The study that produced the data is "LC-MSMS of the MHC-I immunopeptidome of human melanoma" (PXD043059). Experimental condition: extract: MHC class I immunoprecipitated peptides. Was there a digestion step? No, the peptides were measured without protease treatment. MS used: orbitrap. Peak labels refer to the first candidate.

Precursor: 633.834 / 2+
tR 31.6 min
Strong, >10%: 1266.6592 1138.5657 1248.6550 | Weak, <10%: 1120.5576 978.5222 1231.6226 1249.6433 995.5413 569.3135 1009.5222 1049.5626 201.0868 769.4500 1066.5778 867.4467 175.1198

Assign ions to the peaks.
y5	769.4500
y7 +PE	995.5413
y8 +A	1066.5778
y9^2 +A	569.3135
b2 +EA	201.0868
b9	1120.5576
y7-NH3	978.5222
y8-NH3	1049.5626
parent	1266.6592

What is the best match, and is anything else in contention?
EAAPEYFRRK (99%)